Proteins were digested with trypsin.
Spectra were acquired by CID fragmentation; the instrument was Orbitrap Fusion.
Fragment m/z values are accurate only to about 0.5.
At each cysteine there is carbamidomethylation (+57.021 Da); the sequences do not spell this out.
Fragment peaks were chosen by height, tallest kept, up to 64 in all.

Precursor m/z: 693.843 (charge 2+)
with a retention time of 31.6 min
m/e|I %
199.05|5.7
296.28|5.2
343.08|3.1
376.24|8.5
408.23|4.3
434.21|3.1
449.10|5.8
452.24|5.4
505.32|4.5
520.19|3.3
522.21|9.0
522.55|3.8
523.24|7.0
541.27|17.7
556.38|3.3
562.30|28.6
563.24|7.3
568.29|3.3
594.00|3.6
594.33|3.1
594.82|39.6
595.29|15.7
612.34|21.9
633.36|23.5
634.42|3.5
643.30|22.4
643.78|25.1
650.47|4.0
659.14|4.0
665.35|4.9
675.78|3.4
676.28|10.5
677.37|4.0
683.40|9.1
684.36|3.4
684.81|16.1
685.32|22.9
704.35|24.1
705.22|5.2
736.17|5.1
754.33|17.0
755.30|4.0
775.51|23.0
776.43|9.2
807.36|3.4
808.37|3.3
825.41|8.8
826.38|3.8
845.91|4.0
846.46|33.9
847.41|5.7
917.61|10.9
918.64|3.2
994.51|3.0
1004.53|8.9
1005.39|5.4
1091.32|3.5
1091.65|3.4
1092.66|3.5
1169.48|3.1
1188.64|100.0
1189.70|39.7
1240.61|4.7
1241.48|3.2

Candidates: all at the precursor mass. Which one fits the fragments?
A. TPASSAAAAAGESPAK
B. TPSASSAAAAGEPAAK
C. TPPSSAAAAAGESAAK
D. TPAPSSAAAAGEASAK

(C)
Matched b and y ions per candidate: 7 for A, 6 for B, 22 for C and 18 for D.

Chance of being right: 99%
Explained peaks: {"y4": 376.24, "y5": 505.32, "y6": 562.30, "y7": 633.36, "y8": 704.35, "y9": 775.51, "y10": 846.46, "y11": 917.61, "y12": 1004.53, "y13": 1091.65, "y14": 1188.64, "y14 2+": 594.82, "y15 2+": 643.78, "b2": 199.05, "b3": 296.28, "b6": 541.27, "b7": 612.34, "b8": 683.40, "b9": 754.33, "b10": 825.41, "b14": 1169.48, "b15": 1240.61, "b5-H2O": 452.24, "b7-H2O": 594.33, "b8-H2O": 665.35, "b10-H2O": 807.36, "precursor-H2O 2+": 684.81, "y6 13C": 563.24, "y7 13C": 634.42, "b8 13C": 684.36, "y8 13C": 705.22, "b9 13C": 755.30, "y9 13C": 776.43, "b10 13C": 826.38, "y10 13C": 847.41, "y11 13C": 918.64, "y12 13C": 1005.39, "y14 13C": 1189.70, "b15 13C": 1241.48}